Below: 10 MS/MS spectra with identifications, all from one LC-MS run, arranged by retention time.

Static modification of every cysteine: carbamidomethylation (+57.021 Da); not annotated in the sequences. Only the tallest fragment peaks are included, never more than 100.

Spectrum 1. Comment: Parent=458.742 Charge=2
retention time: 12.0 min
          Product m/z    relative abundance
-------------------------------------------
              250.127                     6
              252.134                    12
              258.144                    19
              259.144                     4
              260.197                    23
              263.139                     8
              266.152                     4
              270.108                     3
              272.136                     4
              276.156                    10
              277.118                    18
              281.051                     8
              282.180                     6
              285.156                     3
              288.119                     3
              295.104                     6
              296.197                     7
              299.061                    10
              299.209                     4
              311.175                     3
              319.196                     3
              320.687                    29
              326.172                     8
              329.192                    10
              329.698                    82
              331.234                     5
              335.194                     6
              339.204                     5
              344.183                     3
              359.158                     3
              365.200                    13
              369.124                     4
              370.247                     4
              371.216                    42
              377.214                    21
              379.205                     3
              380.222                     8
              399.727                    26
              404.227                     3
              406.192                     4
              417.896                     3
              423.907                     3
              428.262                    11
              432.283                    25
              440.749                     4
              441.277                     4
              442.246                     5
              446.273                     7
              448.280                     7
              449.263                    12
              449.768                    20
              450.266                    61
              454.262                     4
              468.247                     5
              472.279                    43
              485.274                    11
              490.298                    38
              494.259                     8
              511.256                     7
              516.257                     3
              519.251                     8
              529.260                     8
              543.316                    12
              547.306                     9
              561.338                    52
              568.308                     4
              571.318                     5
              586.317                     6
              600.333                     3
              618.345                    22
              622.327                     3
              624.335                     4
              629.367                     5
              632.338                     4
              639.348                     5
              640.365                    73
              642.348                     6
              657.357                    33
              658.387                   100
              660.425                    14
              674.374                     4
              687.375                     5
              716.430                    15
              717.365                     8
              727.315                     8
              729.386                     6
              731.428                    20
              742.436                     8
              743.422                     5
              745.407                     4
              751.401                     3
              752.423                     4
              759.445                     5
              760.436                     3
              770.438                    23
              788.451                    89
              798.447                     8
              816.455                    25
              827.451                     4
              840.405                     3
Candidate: FEPAPVEK
Estimated confidence: 98%
Formula: C43H65N9O13
Fragment ions: 258.144: y2-H2O | 276.156: y2 | 277.118: b2 | 320.687: y6++ | 454.262: y4-H2O | 472.279: y4 | 543.316: y5 | 640.365: y6 | 751.401: y7-H2O
Another precursor seems to contribute: KGLADTALK [z=2] - 260.197: y2 | 299.209: b3 | 331.234: y3 | 370.247: b4 | 432.283: y4 | 485.274: b5 | 547.306: y5 | 586.317: b6 | 618.345: y6 | 657.357: b7 | 731.428: y7 | 770.438: b8 | 788.451: y8

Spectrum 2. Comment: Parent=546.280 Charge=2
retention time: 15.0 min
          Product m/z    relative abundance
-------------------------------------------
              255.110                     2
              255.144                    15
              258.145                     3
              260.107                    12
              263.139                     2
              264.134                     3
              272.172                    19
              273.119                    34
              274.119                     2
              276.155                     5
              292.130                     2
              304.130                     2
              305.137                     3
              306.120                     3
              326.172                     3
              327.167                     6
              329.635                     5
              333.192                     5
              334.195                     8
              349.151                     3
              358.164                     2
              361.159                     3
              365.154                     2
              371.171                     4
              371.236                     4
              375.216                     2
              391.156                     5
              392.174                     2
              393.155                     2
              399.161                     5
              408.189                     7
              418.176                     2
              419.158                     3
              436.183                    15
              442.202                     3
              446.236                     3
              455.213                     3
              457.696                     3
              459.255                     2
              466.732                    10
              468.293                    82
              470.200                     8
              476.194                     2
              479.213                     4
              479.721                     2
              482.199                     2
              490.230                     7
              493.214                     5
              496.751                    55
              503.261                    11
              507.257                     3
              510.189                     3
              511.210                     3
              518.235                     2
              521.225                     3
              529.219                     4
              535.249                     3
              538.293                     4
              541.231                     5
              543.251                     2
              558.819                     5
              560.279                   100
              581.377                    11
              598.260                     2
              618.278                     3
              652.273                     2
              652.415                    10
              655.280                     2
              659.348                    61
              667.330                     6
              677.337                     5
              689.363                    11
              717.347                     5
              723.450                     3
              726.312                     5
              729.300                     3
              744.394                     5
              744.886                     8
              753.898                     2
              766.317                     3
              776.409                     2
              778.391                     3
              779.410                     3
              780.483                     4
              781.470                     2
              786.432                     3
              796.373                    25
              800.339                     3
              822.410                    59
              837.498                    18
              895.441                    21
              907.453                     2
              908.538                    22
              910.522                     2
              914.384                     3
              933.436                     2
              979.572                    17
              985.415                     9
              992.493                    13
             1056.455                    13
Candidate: VPVEEYVEK
Estimated confidence: 90%
Formula: C50H78N10O17
Fragment ions: 258.145: y2-H2O | 276.155: y2 | 496.751: y8++ | 538.293: y4 | 667.330: y5 | 717.347: b6 | 796.373: y6 | 895.441: y7 | 992.493: y8
Another precursor seems to contribute: MQSSSHAAGGAALPVPR [z=3] - 260.107: b2 | 272.172: y2 | 468.293: y4 | 581.377: y5 | 652.415: y6 | 723.450: y7 | 729.300: b7 | 800.339: b8 | 837.498: y9 | 908.538: y10 | 914.384: b10 | 979.572: y11 | 985.415: b11 | 1056.455: b12

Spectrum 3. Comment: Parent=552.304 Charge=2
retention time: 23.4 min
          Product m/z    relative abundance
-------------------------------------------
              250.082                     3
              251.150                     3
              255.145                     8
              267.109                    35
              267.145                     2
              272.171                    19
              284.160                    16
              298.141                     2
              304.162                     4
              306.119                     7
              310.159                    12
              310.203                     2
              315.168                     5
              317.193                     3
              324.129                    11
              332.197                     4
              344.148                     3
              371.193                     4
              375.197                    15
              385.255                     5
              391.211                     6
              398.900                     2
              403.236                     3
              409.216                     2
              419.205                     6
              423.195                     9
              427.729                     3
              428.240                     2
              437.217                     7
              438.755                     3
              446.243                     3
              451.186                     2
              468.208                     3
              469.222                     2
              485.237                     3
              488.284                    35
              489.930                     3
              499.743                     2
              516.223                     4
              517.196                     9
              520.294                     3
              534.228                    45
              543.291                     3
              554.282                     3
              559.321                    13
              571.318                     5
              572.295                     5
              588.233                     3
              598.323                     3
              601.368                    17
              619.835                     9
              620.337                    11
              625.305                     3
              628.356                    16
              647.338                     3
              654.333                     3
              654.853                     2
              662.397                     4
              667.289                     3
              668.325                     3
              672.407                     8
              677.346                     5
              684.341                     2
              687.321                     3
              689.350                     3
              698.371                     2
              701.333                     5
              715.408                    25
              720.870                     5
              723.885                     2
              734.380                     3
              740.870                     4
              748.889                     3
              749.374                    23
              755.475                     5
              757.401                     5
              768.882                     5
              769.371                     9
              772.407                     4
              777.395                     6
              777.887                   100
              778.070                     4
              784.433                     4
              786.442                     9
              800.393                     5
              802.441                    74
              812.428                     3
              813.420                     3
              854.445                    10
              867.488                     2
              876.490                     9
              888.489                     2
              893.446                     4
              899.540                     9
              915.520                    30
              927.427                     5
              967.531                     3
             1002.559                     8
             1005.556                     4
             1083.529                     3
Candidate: TSLSNILAER
Estimated confidence: 99%
Formula: C46H82N14O17
Fragment ions: 284.160: b3-H2O | 304.162: y2 | 315.168: int. LSN | 371.193: b4-H2O | 375.197: y3 | 485.237: b5-H2O | 488.284: y4 | 598.323: b6-H2O | 601.368: y5 | 715.408: y6 | 784.433: y7-H2O | 802.441: y7 | 915.520: y8 | 1002.559: y9
Another precursor seems to contribute: VGGSNRDLPEGWIPR [z=3] - 272.171: y2 | 385.255: y3 | 628.356: y5 | 757.401: y6 | 967.531: y8

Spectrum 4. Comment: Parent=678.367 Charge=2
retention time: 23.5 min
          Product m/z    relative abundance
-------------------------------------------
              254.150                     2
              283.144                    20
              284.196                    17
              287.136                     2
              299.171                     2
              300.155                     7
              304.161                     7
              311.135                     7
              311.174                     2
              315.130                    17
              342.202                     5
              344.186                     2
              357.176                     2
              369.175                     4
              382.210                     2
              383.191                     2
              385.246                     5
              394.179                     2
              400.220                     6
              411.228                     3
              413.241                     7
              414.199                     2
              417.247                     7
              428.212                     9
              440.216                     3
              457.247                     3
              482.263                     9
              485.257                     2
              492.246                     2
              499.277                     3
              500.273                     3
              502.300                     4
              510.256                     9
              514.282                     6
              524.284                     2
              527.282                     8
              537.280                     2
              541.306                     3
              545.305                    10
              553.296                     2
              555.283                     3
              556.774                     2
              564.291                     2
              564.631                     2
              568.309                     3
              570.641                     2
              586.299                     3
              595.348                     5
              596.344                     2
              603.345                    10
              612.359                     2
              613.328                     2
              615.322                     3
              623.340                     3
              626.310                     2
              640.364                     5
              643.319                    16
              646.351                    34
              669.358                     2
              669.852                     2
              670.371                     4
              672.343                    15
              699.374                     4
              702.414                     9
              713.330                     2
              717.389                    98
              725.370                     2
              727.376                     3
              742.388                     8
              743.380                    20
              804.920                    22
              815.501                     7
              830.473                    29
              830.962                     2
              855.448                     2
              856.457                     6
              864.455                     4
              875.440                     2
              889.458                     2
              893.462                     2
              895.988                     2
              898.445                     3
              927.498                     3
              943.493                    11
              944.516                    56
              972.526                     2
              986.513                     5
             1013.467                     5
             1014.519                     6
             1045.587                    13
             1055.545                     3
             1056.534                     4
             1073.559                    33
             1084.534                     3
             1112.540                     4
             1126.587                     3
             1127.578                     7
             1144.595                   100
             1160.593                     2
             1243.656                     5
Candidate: YFTELVTGQVAK
Estimated confidence: 90%
Formula: C63H98N14O19
Fragment ions: 283.144: a2 | 311.135: b2 | 394.179: b3-H2O | 502.300: y5 | 603.345: y6 | 669.358: precursor-H2O++ | 669.852: precursor-NH3++ | 702.414: y7 | 815.501: y8 | 1045.587: y10

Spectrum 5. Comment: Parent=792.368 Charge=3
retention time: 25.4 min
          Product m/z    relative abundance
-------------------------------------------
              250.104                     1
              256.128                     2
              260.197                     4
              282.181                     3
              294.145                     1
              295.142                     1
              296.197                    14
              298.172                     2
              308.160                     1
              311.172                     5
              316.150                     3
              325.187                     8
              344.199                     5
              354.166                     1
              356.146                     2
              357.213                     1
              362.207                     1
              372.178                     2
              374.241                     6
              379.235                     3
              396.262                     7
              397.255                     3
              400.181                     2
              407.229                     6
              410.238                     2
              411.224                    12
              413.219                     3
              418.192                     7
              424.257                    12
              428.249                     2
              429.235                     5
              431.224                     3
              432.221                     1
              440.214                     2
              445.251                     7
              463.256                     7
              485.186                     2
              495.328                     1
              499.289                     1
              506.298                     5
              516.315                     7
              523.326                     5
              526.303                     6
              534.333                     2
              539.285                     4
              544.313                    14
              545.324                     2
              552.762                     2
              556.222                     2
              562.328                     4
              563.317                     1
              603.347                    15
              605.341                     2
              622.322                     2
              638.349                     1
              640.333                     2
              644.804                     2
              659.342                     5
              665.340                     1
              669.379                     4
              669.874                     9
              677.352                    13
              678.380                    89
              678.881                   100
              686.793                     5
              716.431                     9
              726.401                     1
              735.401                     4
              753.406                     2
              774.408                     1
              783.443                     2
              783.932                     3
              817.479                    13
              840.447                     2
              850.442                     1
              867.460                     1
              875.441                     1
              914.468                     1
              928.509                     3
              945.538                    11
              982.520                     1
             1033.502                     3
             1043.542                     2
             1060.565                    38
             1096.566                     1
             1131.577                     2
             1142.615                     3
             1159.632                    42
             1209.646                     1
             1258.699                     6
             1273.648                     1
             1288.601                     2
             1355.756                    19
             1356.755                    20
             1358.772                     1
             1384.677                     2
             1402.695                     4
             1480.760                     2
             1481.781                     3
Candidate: ELEVQEIRFEEPEEEAPASGS
Estimated confidence: 90%
Formula: C101H155N25O41
Fragment ions: 250.104: y3 | 354.166: b3-H2O | 372.178: b3 | 400.181: y5-H2O | 418.192: y5 | 1273.648: b10 | 1384.677: b11-H2O | 1402.695: b11
Another precursor seems to contribute: LNPVVDQTLSAANLK [z=2] - 260.197: y2 | 325.187: b3 | 374.241: y3 | 424.257: b4 | 516.315: y5 | 523.326: b5 | 603.347: y6 | 638.349: b6 | 716.431: y7 | 817.479: y8 | 867.460: b8 | 945.538: y9 | 1060.565: y10 | 1159.632: y11 | 1209.646: b12 | 1258.699: y12 | 1355.756: y13

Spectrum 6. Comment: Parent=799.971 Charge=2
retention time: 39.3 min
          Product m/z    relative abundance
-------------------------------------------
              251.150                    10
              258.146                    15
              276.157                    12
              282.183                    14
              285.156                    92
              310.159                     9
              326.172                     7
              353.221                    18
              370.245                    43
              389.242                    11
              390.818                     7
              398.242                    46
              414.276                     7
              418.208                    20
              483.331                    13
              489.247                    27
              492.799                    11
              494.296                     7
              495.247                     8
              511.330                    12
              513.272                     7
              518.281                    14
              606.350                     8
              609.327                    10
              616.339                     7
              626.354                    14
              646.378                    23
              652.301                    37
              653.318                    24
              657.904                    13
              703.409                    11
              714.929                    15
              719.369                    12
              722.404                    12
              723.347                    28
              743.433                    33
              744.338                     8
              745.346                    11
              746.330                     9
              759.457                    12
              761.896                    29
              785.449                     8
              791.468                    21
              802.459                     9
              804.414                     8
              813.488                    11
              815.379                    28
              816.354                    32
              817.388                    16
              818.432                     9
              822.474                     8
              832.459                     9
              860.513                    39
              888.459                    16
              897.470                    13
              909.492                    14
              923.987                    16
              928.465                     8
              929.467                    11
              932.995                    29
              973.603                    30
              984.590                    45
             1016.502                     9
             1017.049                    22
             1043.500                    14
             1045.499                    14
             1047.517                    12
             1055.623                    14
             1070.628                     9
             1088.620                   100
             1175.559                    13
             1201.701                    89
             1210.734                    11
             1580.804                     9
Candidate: IGNLLDITLKELEK
Estimated confidence: 99%
Formula: C72H127N17O23
Fragment ions: 258.146: y2-H2O | 276.157: y2 | 285.156: b3 | 370.245: a4 | 389.242: y3 | 398.242: b4 | 483.331: a5 | 494.296: b5-NH3 | 511.330: b5 | 518.281: y4 | 609.327: b6-NH3 | 626.354: b6 | 646.378: y5 | 657.904: y11++ | 714.929: y12++ | 722.404: b7-NH3 | 743.433: y13++ | 759.457: y6 | 791.468: precursor-NH3++ | 822.474: b8-H2O | 860.513: y7 | 973.603: y8 | 1070.628: y9-H2O | 1088.620: y9 | 1201.701: y10

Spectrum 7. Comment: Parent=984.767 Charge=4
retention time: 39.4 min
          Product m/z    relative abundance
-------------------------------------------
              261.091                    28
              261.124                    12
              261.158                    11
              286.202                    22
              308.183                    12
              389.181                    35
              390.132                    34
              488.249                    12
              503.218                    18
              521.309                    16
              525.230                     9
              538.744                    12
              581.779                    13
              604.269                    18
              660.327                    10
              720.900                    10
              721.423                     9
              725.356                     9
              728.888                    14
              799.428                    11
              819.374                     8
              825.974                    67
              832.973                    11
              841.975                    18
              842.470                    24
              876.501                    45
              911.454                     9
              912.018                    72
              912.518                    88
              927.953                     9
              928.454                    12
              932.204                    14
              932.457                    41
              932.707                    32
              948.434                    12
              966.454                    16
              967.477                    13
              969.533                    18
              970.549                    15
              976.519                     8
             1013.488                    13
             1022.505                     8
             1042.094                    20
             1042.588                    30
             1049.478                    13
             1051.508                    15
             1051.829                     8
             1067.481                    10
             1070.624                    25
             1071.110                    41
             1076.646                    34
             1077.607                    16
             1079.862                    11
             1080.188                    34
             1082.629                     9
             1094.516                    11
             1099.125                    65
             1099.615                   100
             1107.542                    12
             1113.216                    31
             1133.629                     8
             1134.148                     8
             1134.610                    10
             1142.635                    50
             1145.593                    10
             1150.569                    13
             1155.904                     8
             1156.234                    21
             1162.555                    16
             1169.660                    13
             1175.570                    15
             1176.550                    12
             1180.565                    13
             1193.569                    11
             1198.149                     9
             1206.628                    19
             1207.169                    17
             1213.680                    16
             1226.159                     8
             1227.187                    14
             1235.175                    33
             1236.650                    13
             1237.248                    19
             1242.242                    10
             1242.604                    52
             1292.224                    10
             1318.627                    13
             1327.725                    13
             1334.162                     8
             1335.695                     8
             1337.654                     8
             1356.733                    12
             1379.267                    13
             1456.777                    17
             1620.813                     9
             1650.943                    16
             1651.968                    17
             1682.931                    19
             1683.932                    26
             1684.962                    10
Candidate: MEELTGGTFTISSLGQSGGLFATPIINHPEVGILGVHR
Estimated confidence: 90%
Formula: C175H279N47O54S
Fragment ions: 261.091: b2 | 390.132: b3 | 503.218: b4 | 604.269: b5 | 720.900: y13++ | 825.974: y15++ | 876.501: y16++ | 912.018: y17++ | 912.518: y17++ 13C | 1042.094: y19++ | 1042.588: y19++ 13C | 1067.481: b10 | 1099.125: y21++ | 1133.629: y22-H2O++ | 1142.635: y22++ | 1162.555: b11-H2O | 1180.565: b11 | 1198.149: y23-NH3++ | 1213.680: y11 | 1226.159: y24-H2O++ | 1235.175: y24++ | 1327.725: y12 | 1650.943: y15

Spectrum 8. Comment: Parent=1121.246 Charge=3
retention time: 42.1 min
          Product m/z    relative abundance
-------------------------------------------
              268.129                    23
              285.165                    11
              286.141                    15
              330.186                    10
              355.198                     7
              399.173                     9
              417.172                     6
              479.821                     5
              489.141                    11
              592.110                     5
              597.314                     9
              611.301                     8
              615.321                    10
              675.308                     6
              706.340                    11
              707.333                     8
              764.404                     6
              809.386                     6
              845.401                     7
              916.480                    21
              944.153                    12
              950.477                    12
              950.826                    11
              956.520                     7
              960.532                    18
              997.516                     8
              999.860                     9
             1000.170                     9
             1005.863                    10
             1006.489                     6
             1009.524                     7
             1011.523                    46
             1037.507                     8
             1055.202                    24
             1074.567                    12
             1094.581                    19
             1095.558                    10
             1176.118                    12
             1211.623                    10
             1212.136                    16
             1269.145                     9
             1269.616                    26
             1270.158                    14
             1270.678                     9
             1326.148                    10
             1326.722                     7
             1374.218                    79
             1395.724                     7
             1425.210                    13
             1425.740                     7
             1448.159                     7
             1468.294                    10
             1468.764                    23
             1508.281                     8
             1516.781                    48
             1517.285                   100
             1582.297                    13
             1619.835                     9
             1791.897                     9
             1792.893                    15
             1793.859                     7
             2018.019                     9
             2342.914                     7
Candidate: VVMPSTPLDAYGLLITACQEKNPVMFLEPK
Estimated confidence: 90%
Formula: C152H245N35O44S3
Fragment ions: 268.129: int. PST-H2O | 286.141: int. PST | 330.186: b3 | 355.198: y3-H2O | 597.314: b6-H2O | 611.301: int. PSTPLD | 615.321: b6 | 764.404: y6 | 960.532: y8 | 1009.524: y17++ | 1011.523: b10 | 1055.202: y28+++ | 1074.567: y9 | 1094.581: y19++ | 1176.118: y20++ | 1211.623: y21++ | 1269.145: y22++ | 1374.218: y24++ | 1508.281: y27-NH3++ | 1516.781: y27++ | 1517.285: y27++ 13C | 1582.297: y28++ | 1791.897: y15 | 1792.893: y15 13C | 2018.019: y17

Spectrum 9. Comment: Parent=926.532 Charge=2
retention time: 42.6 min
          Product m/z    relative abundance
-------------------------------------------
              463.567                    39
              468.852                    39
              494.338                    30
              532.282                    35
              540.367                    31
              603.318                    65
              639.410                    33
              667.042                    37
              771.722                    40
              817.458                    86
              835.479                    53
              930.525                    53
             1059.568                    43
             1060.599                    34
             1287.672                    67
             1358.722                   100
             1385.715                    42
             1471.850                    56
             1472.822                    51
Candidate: LAPVLADLELTLATQAGR
Estimated confidence: 90%
Formula: C82H142N22O26
Fragment ions: 494.338: b5 | 532.282: y5 | 603.318: y6 | 817.458: y8 | 930.525: y9 | 1059.568: y10 | 1287.672: y12 | 1358.722: y13

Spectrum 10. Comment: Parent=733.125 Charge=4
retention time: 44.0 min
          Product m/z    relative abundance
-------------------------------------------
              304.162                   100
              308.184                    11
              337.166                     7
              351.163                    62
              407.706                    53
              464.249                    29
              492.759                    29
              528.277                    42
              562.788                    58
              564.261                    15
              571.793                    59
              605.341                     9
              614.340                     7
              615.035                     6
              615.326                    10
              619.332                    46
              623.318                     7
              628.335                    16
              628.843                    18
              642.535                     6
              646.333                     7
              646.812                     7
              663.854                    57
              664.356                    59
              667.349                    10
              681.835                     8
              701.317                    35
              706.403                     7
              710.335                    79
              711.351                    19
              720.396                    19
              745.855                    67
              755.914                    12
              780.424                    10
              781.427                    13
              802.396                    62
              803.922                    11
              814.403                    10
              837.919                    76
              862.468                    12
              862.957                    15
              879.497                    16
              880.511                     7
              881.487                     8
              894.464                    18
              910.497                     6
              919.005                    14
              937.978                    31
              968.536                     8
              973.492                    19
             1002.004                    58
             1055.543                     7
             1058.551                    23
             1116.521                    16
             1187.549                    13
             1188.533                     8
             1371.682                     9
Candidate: REFMHLLGASLALAGATACSTRPVDER
Estimated confidence: 99%
Formula: C124H205N39O39S2
Fragment ions: 304.162: y2 | 351.163: b5++ | 407.706: b6++ | 464.249: b7++ | 492.759: b8++ | 528.277: b9++ | 562.788: b10-H2O++ | 564.261: b4 | 571.793: b10++ | 619.332: b11-H2O++ | 628.335: b11++ | 628.843: b11++ 13C | 663.854: b12++ | 664.356: b12++ 13C | 701.317: b5 | 710.335: y13++ | 720.396: b13++ | 745.855: y14++ | 755.914: b14++ | 802.396: y15++ | 814.403: b6 | 837.919: y16++ | 894.464: y17++ | 937.978: y18++ | 973.492: y19++ | 1002.004: y20++ | 1055.543: b9 | 1058.551: y21++

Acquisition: Organism(s): Myxococcus xanthus. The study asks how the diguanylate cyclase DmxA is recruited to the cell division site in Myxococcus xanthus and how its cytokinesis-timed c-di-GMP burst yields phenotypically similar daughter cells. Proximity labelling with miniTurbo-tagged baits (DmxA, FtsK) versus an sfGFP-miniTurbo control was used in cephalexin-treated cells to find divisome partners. Conditions of this sample: material: cells; treatment: biotin 100 µM and cephalexin 35 µg/ml; time: 4 h; medium: 1% CTT liquid medium; extract: streptavidin enrichment of biotinylated proteins, on-bead tryptic digest. The digest was prepared with trypsin. How were the spectra acquired? On Orbitrap Exploris 480, using HCD.